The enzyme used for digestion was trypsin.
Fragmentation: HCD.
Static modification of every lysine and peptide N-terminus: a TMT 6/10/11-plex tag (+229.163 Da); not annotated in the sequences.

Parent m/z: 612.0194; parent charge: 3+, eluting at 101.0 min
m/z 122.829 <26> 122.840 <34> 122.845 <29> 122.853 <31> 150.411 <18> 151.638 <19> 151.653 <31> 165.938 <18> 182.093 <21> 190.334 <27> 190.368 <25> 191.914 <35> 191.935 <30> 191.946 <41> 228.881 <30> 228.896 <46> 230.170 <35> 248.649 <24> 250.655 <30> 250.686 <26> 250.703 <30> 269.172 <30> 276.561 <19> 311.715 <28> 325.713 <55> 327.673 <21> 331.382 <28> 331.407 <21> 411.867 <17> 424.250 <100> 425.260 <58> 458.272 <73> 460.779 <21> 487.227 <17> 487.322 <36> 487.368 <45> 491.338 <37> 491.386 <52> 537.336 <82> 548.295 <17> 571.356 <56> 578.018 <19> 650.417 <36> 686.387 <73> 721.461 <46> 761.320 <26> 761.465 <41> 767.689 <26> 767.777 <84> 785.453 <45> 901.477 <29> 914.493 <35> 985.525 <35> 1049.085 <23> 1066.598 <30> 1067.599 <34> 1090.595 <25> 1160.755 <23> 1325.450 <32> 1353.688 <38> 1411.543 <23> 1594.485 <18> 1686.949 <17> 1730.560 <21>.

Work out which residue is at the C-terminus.
Valine, symbol V.

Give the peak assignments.
230.170: cleaved tag; 269.172: b(3)^2; 325.713: b(4)^2; 424.250: b(2); 425.260: b(6)^2; 458.272: y(4); 460.779: b(7)^2; 537.336: b(3); 548.295: y(10)-H2O^2; 571.356: y(5); 650.417: b(4); 686.387: y(6); 721.461: b(5); 785.453: y(7); 914.493: y(8); 985.525: y(9)

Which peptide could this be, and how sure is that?
GHILAQAEVDLPSRV [0.99]

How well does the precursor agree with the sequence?
The calculated m/z comes out at 612.0177, for an error of +2.9 ppm.

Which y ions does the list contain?
y4, y5, y6, y7, y8 and y9.

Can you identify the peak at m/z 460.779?
The peak at m/z 460.779 is the ion b(7)^2, which here means the first 7 residues (GHILAQA), charge 2+.